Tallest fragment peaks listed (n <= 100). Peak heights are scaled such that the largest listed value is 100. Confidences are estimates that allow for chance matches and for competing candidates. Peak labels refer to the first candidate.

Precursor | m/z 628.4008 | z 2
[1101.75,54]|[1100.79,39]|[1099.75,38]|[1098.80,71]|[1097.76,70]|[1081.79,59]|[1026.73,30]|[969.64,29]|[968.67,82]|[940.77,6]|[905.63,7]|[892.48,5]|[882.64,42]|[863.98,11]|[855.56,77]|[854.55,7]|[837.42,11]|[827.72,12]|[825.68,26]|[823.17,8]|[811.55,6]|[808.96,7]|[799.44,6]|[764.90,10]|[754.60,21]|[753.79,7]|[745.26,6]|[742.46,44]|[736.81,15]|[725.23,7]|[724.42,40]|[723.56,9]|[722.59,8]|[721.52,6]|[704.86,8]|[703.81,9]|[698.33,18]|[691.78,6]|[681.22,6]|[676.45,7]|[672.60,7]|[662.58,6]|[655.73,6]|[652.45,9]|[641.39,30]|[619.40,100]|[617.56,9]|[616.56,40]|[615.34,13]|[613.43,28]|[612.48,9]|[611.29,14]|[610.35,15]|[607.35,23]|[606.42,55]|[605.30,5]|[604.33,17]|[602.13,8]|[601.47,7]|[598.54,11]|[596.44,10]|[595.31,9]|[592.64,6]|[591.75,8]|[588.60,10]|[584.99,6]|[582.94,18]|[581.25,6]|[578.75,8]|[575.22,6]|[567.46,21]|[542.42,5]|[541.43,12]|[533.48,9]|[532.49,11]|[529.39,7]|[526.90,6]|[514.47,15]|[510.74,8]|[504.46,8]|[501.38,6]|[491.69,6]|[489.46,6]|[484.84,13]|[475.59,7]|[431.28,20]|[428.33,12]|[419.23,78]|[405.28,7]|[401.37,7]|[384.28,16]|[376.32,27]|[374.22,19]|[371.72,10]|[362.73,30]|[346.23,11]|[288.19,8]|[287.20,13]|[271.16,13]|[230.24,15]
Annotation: b1 287.20; a2 346.23; b2 374.22; y3-NH3 384.28; y3 401.37; b3 431.28; y4 514.47; a5 613.43; y5 615.34; precursor-H2O 2+ 619.40; b5 641.39; b6-H2O 724.42; b6-H2O M+1 725.23; b6 742.46; y7 825.68; b7 855.56; y8 882.64; b8 968.67; y9 969.64; b9 1081.79
Proposed sequence: (+229.16)-GSGPITLLLR
Estimated confidence: almost certain, 99%
PTMs: a TMT 6/10/11-plex tag on the N-terminus
Formula: C54[13C]4H103N14[15N]O15
Calculated mass: 1254.7863 Da
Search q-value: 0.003
Protein match: Protein-glucosylgalactosylhydroxylysine glucosidase (PGGHG, Q32M88)
Protein positions: 126-135
Taxon: Homo sapiens
Measured neutral mass: 1254.787 Da
Peptide ends: one end was not made by the enzyme
Order not fixed by the main ion series: P4-I5

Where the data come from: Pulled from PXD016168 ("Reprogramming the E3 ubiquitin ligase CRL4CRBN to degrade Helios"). The sample derives from Homo sapiens. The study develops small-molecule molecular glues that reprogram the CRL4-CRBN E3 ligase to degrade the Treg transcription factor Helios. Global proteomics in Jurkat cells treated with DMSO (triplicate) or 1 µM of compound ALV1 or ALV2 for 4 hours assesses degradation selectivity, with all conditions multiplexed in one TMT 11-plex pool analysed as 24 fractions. Sample conditions: run type: fraction series; strain: Jurkat; material: cells; health: T-cell acute lymphoblastic leukemia cell line; time: 4 hours; tmt channels: vehicle (DMSO) x3, ALV1 1 µM, ALV2 1 µM; fraction: 14. Protease: trypsin. Acquisition details: instrument Orbitrap Fusion Lumos, fragmentation CID. Fragment m/z values are accurate only to about 0.5.